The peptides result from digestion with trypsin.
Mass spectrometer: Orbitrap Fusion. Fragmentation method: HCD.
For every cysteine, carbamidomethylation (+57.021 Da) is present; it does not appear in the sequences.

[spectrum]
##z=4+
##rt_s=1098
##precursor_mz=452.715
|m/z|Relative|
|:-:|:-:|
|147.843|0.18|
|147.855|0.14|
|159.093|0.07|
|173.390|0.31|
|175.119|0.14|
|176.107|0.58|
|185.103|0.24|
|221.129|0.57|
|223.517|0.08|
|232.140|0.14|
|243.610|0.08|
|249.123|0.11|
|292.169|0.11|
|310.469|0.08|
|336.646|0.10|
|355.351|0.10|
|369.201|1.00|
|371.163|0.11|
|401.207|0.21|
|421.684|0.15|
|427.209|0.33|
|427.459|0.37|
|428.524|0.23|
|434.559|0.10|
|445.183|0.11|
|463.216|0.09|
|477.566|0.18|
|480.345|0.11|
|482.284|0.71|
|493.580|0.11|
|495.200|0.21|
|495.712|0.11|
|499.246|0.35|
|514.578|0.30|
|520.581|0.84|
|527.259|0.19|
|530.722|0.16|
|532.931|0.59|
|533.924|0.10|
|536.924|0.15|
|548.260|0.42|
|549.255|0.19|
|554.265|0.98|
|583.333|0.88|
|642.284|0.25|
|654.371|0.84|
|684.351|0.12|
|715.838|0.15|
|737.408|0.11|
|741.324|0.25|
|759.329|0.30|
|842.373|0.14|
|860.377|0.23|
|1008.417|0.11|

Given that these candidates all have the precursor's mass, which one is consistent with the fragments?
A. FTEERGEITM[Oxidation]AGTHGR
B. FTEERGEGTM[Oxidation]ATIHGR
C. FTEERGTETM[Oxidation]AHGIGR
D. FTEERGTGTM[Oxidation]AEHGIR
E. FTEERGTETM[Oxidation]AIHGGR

Choose B, FTEERGEGTM[Oxidation]ATIHGR. b and y ions matched to peaks: 11 for A, 15 for B, 8 for C, 8 for D and 8 for E.

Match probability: 0.99
Labelled peaks: [(175.119, "y1"), (232.140, "y2"), (369.201, "y3"), (185.103, "y3²⁺"), (482.284, "y4"), (583.333, "y5"), (292.169, "y5²⁺"), (654.371, "y6"), (401.207, "y7²⁺"), (434.559, "y12³⁺"), (715.838, "y13²⁺"), (477.566, "y13³⁺"), (520.581, "y14³⁺"), (554.265, "y15³⁺"), (249.123, "b2"), (737.408, "y7-CH4SO"), (445.183, "b8-NH3²⁺"), (495.712, "b9-NH3²⁺"), (221.129, "a2")]